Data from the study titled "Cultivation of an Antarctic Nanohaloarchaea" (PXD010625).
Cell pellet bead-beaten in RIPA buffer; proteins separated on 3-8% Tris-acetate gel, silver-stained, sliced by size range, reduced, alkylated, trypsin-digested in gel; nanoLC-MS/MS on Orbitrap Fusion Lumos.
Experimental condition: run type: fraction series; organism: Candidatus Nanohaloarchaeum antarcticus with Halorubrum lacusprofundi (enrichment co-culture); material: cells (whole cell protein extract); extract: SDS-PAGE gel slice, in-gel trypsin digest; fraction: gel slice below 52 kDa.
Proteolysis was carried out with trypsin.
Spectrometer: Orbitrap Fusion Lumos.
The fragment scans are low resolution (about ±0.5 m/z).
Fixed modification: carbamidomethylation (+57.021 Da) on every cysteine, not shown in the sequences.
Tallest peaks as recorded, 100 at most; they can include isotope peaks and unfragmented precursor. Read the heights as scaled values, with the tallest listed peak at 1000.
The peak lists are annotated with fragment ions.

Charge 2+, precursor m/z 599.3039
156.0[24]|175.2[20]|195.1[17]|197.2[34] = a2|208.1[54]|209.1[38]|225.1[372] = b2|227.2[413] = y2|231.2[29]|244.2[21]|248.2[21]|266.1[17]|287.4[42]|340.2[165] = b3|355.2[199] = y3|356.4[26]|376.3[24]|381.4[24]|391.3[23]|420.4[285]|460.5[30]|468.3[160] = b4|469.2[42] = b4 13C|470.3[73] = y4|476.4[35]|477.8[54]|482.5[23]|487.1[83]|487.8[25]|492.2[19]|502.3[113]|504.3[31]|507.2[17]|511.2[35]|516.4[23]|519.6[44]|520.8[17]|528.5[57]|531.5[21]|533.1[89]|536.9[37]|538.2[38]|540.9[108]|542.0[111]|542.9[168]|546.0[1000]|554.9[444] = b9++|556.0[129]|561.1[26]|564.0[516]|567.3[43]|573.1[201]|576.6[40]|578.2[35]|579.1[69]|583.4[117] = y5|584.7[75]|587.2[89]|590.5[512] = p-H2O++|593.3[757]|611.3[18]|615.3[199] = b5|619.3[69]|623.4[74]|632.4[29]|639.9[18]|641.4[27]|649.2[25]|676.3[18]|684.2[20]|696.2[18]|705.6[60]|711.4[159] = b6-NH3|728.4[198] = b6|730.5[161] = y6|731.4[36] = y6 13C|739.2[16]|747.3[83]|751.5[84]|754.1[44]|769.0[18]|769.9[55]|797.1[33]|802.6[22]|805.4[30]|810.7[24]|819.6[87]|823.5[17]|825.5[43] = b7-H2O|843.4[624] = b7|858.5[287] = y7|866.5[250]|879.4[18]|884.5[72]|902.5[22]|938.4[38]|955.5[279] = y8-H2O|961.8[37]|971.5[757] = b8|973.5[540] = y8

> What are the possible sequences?
SHDKFLDKHA (prob. 99%)

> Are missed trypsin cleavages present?
The peptide has 2, after K4 and K8.

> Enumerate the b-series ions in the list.
b2, b3, b4, b5, b6, b7, b8 and b9.

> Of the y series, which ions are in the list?
y2, y3, y4, y5, y6, y7 and y8.